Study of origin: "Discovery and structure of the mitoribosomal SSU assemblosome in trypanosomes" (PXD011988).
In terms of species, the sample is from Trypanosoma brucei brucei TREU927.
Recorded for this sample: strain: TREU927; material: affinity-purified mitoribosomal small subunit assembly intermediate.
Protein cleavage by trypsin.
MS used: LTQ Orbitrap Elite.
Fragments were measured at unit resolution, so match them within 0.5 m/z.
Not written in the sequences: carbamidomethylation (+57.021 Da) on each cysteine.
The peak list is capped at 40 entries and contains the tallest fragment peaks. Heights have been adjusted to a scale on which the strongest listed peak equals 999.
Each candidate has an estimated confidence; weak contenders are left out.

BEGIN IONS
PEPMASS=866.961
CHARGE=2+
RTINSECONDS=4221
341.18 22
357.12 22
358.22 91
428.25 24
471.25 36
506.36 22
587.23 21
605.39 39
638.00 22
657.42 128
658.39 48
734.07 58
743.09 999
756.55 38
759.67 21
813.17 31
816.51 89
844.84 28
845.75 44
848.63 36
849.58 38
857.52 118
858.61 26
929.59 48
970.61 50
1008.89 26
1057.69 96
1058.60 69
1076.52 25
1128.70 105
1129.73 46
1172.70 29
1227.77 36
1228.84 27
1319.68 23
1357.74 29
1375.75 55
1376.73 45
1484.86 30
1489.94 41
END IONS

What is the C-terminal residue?
The residue is lysine (K).

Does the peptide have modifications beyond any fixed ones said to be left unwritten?
No, nothing to report.

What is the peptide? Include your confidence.
FTPCVASLTVWLNPK [0.99]

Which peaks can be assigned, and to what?
743.09 is y13++; 657.42 is y5; 857.52 is y7; 1128.70 is y10; 1057.69 is y9; 358.22 is y3; 1375.75 is b12; 970.61 is y8; 1129.73 is y10 13C; 1376.73 is b12 13C; 1489.94 is b13; 605.39 is b5; 756.55 is y6; 1227.77 is y11; 471.25 is y4; 1484.86 is y13; 1357.74 is b12-H2O; 1228.84 is y11 13C; 858.61 is y7 13C; 1076.52 is b10; 341.18 is y3-NH3; 506.36 is b4; 587.23 is b5-H2O

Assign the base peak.
Peak m/z 743.09 -> y13++: the last 13 residues (PCVASLTVWLNPK), charge 2+.

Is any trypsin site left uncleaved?
Zero.

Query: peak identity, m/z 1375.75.
m/z: 1375.75 | Ion: b12 | Description: the first 12 residues (FTPCVASLTVWL), charge 1+

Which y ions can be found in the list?
y3, y4, y5, y6, y7, y8, y9, y10, y11 and y13.